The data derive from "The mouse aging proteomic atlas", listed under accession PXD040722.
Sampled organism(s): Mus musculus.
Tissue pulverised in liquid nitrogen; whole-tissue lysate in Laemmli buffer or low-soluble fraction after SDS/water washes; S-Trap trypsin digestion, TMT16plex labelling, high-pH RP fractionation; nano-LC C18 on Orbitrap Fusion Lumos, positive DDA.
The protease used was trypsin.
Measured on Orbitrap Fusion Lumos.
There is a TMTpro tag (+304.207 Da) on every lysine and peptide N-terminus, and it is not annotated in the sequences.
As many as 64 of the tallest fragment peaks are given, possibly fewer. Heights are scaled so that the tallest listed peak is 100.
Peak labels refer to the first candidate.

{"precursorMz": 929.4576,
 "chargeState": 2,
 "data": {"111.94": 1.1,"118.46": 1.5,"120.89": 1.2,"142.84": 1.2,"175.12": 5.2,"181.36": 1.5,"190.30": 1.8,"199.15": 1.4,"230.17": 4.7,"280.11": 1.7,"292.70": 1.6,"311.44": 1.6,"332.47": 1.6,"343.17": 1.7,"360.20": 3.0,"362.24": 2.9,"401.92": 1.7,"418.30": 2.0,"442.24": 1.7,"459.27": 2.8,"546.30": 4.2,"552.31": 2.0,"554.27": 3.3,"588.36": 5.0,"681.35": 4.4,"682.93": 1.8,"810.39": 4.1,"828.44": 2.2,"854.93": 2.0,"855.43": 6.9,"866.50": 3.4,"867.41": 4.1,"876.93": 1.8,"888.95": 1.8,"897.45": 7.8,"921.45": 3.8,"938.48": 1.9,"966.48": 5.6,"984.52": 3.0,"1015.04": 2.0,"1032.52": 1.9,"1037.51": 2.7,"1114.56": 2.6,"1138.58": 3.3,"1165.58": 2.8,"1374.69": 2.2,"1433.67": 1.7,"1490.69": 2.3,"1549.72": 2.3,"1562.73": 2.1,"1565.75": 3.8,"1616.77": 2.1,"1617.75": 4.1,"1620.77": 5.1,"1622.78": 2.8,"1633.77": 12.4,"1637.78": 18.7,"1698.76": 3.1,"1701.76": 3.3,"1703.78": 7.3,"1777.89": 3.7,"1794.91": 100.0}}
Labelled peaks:
175.12 y1 +R
360.20 y3 +GQ
459.27 y4 +V
546.30 y5 +S
362.24 b1 +G
552.31 b2 +W[Trp->Kynurenin]
681.35 b3 +E
810.39 b4 +E
867.41 b5 +G
966.48 b6 +V
1037.51 b7 +A
1165.58 b8 +Q
343.17 y3-NH3
442.24 y4-NH3
984.52 y10-CH4SO
938.48 a6
897.45 precursor-CH4SO++
Leading candidate: GW[Trp->Kynurenin]EEGVAQM[Oxidation]SVGQR
Match probability: 90%
Theoretical neutral mass: 1856.9012 Da | Mass error: -0.3 ppm | Matched intensity: 20% | Bond coverage: 12 of 13 | Protein's organism: Mus musculus